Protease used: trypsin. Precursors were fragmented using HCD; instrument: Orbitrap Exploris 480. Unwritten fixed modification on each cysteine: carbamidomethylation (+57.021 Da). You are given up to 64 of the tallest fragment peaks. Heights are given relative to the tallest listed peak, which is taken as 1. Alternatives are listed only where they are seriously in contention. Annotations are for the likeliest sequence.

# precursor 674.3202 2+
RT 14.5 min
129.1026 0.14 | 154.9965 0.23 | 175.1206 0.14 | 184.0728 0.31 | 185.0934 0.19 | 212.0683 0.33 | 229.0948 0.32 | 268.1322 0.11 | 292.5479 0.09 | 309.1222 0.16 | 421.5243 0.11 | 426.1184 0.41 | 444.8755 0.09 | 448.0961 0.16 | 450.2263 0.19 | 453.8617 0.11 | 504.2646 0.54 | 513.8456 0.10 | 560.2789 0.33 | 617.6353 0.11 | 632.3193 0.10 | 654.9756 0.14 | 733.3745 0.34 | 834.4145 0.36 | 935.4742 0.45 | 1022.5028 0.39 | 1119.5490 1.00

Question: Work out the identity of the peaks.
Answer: 175.1206: y1 +R, 504.2646: y4 +PMT, 632.3193: y5 +Q, 733.3745: y6 +T, 834.4145: y7 +T, 935.4742: y8 +T, 1022.5028: y9 +S, 1119.5490: y10 +P, 560.2789: y10²⁺, 229.0948: b2 +NN, 212.0683: b2-NH3, 309.1222: b3-NH3, 185.0934: internal PS

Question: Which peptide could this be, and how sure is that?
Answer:
1. NNPSTTTQPMTR - high

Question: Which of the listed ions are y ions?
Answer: y1, y4, y5, y6, y7, y8, y9 and y10.

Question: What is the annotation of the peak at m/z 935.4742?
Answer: At m/z 935.4742 the ion is y8, which denotes the last 8 residues (TTTQPMTR), charge 1+.

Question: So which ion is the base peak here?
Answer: The ion at m/z 1119.5490 is y10, corresponding to the last 10 residues (PSTTTQPMTR), charge 1+.